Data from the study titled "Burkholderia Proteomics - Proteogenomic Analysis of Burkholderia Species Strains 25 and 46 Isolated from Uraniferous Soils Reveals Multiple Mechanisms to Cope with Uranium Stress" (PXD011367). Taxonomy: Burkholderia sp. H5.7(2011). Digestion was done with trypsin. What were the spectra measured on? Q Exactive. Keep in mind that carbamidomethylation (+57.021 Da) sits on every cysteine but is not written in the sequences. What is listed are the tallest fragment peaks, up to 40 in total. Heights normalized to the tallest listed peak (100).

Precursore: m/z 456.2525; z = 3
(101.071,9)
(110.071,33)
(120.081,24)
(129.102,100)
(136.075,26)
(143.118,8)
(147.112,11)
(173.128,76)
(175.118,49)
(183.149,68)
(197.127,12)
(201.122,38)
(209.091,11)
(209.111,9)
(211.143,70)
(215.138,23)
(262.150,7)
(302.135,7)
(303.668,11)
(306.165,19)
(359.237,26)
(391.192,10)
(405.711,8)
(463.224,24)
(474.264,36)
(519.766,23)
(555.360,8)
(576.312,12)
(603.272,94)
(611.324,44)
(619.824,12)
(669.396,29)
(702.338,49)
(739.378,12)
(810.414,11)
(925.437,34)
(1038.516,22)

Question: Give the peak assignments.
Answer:
y_1 175.118
y_3 359.237
y_4 474.264
y_5 611.324
y_5^2 306.165
y_6 739.378
y_7 810.414
y_7^2 405.711
y_8 925.437
y_8^2 463.224
y_9 1038.516
y_9^2 519.766
y_10^2 576.312
y_11^2 619.824
immonium Q 101.071
immonium H 110.071

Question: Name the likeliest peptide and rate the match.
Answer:
1. KSILDAQHDIAR, 99%

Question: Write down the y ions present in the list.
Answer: y1, y3, y4, y5, y6, y7, y8, y9, y10 and y11.